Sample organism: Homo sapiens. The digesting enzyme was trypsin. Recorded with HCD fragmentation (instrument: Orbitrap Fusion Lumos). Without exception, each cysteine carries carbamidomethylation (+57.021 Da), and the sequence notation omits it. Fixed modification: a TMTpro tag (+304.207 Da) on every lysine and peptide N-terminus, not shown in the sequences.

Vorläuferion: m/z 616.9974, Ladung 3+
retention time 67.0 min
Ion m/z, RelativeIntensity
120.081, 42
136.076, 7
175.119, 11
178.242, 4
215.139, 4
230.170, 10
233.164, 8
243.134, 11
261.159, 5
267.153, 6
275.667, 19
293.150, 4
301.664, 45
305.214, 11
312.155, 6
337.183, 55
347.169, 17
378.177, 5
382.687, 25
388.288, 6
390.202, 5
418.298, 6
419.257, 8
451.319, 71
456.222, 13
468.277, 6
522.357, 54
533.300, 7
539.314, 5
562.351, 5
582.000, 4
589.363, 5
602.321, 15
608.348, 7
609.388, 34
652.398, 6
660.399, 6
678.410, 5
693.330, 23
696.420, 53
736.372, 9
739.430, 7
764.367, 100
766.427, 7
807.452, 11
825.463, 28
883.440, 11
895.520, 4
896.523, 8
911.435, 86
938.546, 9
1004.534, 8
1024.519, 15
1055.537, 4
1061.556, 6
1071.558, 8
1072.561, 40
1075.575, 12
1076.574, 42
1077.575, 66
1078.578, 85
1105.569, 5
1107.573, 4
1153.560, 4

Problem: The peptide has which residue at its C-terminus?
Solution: It is lysine (K).

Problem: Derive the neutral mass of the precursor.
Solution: 1847.970 Da, obtained as 3 × (m/z − 1.00728).

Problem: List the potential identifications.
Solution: NNCAFLESSAK
Probability correct: 99%
Other contenders: -

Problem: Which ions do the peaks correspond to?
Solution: {"b4": 764.37, "b5": 911.44, "y1": 451.32, "y2": 522.36, "y4": 696.42, "imm. F": 120.08, "y3": 609.39, "y5": 825.46, "b3": 693.33, "b6": 1024.52, "int(LE)": 243.13, "intact tag": 305.21, "a5": 883.44, "y5-H2O": 807.45, "y6": 938.55, "a4": 736.37, "b1": 419.26, "int(FL-CO)": 233.16, "b2": 533.30, "int(FL)": 261.16, "y4-H2O": 678.41, "int(FLE)": 390.20, "b7": 1153.56, "int(LE-CO)": 215.14}

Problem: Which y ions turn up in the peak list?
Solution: y1, y2, y3, y4, y5 and y6.

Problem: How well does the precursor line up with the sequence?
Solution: m/z (calc) = 616.9972; error = +0.4 ppm.